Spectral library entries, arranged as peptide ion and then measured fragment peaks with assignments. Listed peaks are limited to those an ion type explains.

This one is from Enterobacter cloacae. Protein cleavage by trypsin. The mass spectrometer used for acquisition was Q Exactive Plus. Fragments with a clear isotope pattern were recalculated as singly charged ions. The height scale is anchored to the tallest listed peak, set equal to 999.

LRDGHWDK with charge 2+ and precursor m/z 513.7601
84.082;285 = imm K-NH3
86.097;389 = imm L/I
88.040;28 = imm D
110.072;145 = imm H
112.088;65 = imm R-NH3
129.103;375 = y1-H2O+
130.087;127 = y1-NH3+
147.113;303 = y1+
159.092;141 = imm W
253.166;130 = b2-NH3+
262.141;202 = y2+
270.194;64 = b2+
290.153;62 = b5++
383.199;77 = b6++
385.219;202 = b3+
448.222;167 = y3+
505.255;50 = p-NH3++
551.307;42 = a5+
579.298;354 = b5+
642.304;75 = y5+
737.383;56 = a6+
739.322;90 = y6-H2O+
757.324;29 = y6+
765.389;65 = b6+
880.410;532 = b7+
1026.512;999 = p+
Estimated confidence: 0.99

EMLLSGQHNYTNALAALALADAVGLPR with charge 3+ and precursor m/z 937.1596
255.146;81 = y2-NH3+
256.167;66 = internal-ALA
261.091;61 = b2+
272.173;387 = y2+
374.174;63 = b3+
385.256;224 = y3+
442.279;396 = y4+
541.350;160 = y5+
612.385;359 = y6+
727.413;537 = y7+
798.449;797 = y8+
911.534;698 = y9+
982.572;821 = y10+
1095.663;152 = y11+
1166.695;268 = y12+
1173.541;67 = b10+
1237.735;257 = y13+
1274.590;57 = b11+
1370.611;88 = b12-H2O+
1388.631;156 = b12+
1431.680;63 = a13+
1441.656;441 = b13-H2O+
1459.668;999 = b13+
1555.732;102 = b14-NH3+
1572.752;359 = b14+
1626.768;241 = b15-NH3+
1643.789;609 = b15+
1697.812;176 = b16-NH3+
1714.827;564 = b16+
1809.892;79 = b17-H2O+
1898.948;143 = b18+
Estimated confidence: 0.99

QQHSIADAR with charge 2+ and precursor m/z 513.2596
84.045;40 = imm Q-NH3
86.097;111 = imm L/I
101.072;50 = a1+
110.072;248 = imm H
112.087;23 = imm R-NH3
158.093;33 = y1-NH3+
175.120;192 = y1+
225.099;36 = internal-HS
229.130;37 = a2+
239.115;128 = b2-H2O+
240.098;46 = b2-NH3+
246.157;999 = y2+
257.123;16 = b2+
361.185;31 = y3+
376.200;26 = y7-H2O++
377.159;68 = b3-NH3+
394.185;15 = b3+
432.220;79 = y4+
440.226;18 = y8-H2O++
440.723;26 = y8-NH3++
464.191;63 = b4-NH3+
545.305;97 = y5+
577.280;16 = b5-NH3+
632.338;310 = y6+
762.353;175 = b7-H2O+
769.397;567 = y7+
Estimated confidence: 0.99